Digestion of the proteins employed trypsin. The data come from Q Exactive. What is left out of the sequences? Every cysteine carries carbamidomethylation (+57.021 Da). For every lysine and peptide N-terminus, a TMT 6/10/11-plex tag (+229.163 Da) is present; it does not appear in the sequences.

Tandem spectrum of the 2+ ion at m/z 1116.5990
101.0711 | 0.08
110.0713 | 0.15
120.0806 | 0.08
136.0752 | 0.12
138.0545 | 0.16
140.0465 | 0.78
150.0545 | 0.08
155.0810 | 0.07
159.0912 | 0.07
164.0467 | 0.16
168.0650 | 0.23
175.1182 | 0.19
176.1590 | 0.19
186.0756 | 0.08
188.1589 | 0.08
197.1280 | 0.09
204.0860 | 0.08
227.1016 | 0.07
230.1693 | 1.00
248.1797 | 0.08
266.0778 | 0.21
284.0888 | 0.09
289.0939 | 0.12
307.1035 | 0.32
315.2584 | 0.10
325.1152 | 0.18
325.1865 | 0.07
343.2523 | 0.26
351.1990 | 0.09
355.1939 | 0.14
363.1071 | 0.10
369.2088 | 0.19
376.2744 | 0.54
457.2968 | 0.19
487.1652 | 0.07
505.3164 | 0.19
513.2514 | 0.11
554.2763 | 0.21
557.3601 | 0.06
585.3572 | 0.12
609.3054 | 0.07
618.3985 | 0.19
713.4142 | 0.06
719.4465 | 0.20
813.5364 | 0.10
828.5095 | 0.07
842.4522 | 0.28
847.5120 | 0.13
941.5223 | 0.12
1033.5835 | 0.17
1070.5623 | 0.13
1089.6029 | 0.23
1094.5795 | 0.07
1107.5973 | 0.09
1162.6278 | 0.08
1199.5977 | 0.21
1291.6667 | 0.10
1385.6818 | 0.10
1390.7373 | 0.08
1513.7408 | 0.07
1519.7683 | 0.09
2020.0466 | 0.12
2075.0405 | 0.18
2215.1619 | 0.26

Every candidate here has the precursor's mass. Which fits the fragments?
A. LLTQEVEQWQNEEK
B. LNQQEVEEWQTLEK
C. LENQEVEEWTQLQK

Option B, LNQQEVEEWQTLEK. Per candidate, the matched b and y ions number 3 for A, 20 for B and 2 for C.

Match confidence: firm, 99%
Peak assignments: 376.2744 y1; 505.3164 y2; 618.3985 y3; 719.4465 y4; 847.5120 y5; 1033.5835 y6; 1162.6278 y7; 1291.6667 y8; 1390.7373 y9; 1519.7683 y10; 343.2523 b1; 457.2968 b2; 585.3572 b3; 713.4142 b4; 842.4522 b5; 941.5223 b6; 1070.5623 b7; 1199.5977 b8; 1385.6818 b9; 1513.7408 b10; 315.2584 a1; 557.3601 a3; 1107.5973 precursor-H2O(2+); 101.0711 imm. Q; 159.0912 imm. W; 230.1693 whole tag